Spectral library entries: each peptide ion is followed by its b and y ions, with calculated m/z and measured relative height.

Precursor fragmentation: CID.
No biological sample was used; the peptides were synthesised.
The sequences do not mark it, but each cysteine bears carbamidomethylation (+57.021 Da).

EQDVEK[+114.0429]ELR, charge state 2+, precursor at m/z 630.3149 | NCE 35
1085.511/10% "b8";
1002.521/35% "y7";
972.427/10% "b7";
887.495/18% "y6";
843.384/6% "b6";
788.426/100% "y5";
659.383/67% "y4";
601.246/8% "b5";
565.794/5% "y8 2+";
501.764/16% "y7 2+";
472.204/4% "b4";
444.251/18% "y6 2+";
417.246/44% "y3";
373.135/3% "b3";
288.203/34% "y2";
258.108/5% "b2"

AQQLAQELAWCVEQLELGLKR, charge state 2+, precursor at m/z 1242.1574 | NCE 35
1972.032/11% "y16";
1897.911/3% "b16";
1843.974/21% "y15";
1768.869/5% "b15";
1714.931/39% "y14";
1655.785/3% "b14";
1601.847/78% "y13";
1530.810/100% "y12";
1527.726/5% "b13";
1398.683/5% "b12";
1344.730/94% "y11";
1299.615/6% "b11";
1206.639/4% "y20 2+";
1184.700/33% "y10";
1142.609/21% "y19 2+";
1139.584/20% "b10";
1085.631/40% "y9";
1078.580/17% "y18 2+";
1022.038/16% "y17 2+";
986.520/6% "y16 2+";
956.589/31% "y8";
953.505/20% "b9";
922.490/3% "y15 2+";
882.468/13% "b8";
857.969/2% "y14 2+";
828.530/17% "y7";
801.427/2% "y13 2+";
769.384/7% "b7";
765.909/1% "y12 2+";
715.446/18% "y6";
640.341/3% "b6";
586.404/23% "y5";
512.283/5% "b5";
473.319/11% "y4";
441.246/4% "b4";
416.298/2% "y3"

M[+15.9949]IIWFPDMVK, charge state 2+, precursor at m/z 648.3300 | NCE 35
1149.547/7% "b9";
1148.617/1% "y9";
1050.479/2% "b8";
1035.533/59% "y8";
922.449/100% "y7";
919.438/1% "b7";
736.370/39% "y6";
707.359/14% "b5";
589.301/26% "y5";
560.290/19% "b4";
518.270/2% "y8 2+";
492.249/2% "y4";
377.222/2% "y3";
374.211/53% "b3";
261.127/19% "b2";
246.181/1% "y2"

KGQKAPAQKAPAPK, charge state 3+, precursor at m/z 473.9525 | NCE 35
1008.595/1% "b10";
978.573/2% "y10";
907.536/3% "y9";
810.483/4% "y8";
809.463/7% "b8";
739.446/3% "y7";
681.404/1% "b7";
646.378/100% "y13 2+";
637.372/21% "b13 2+";
617.867/4% "y12 2+";
611.388/19% "y6";
610.367/11% "b6";
588.846/19% "b12 2+";
553.838/14% "y11 2+";
513.314/5% "b5";
504.801/13% "b10 2+";
489.790/8% "y10 2+";
483.293/13% "y5";
469.283/3% "b9 2+";
454.272/25% "y9 2+";
442.277/12% "b4";
412.255/15% "y4";
405.745/8% "y8 2+";
341.206/2% "b7 2+";
314.182/2% "b3";
244.166/11% "y2";
186.124/2% "b2"